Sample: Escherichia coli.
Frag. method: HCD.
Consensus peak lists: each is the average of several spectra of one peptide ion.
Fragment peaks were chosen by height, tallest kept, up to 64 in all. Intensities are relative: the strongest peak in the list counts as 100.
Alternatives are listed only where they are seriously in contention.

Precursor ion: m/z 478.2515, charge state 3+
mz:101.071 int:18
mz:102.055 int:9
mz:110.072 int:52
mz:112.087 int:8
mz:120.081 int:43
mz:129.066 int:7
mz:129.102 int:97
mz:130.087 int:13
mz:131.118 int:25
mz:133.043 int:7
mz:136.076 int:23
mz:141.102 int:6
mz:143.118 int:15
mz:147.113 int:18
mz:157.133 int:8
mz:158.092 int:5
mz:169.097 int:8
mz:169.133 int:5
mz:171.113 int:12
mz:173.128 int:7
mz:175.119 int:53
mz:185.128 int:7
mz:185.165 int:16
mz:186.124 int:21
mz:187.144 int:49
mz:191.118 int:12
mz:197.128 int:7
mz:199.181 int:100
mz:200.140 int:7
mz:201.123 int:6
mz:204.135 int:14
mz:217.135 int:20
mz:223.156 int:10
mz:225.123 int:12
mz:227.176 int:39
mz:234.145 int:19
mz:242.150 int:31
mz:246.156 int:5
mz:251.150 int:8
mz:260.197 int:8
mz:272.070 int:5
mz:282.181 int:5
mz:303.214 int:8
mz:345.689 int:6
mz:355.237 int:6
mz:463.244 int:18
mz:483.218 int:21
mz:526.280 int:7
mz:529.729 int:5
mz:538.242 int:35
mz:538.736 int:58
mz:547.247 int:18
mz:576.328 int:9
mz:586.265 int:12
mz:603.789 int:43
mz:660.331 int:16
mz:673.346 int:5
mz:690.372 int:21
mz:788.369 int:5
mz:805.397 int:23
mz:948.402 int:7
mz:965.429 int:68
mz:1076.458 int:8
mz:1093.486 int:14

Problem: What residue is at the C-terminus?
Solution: Arginine (R).

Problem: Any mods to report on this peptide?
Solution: Yes. To report: carbamidomethylation on C5 and carbamidomethylation on C9.

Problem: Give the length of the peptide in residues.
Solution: The peptide has 11 residues.

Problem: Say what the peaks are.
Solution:
| m/z | ion |
|---|---|
| 101.071 | immonium Q |
| 112.087 | immonium R-NH3 |
| 133.043 | immonium C(cam) |
| 158.092 | y1-NH3 |
| 175.119 | y1 |
| 199.181 | a2 |
| 227.176 | b2 |
| 242.150 | int. LQ |
| 303.214 | y2 |
| 345.689 | y5++ |
| 355.237 | int. LLQ |
| 463.244 | y3 |
| 483.218 | y7++ |
| 538.242 | y8-H2O++ |
| 538.736 | y8-NH3++ |
| 547.247 | y8++ |
| 576.328 | y4 |
| 603.789 | y9++ |
| 660.331 | y10++ |
| 673.346 | y5-NH3 |
| 690.372 | y5 |
| 788.369 | y6-NH3 |
| 805.397 | y6 |
| 948.402 | y7-NH3 |
| 965.429 | y7 |
| 1076.458 | y8-NH3 |
| 1093.486 | y8 |

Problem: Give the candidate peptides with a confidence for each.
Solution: ILLQC[Carbamidomethyl]DNLC[Carbamidomethyl]KR, 99%

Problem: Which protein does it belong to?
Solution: Lipoprotein-releasing system ATP-binding protein LolD (lolD, P75957), residues 4 to 14.

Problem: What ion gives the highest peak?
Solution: m/z: 199.181 | Ion: a2 | Description: the first 2 residues (IL), charge 1+, minus CO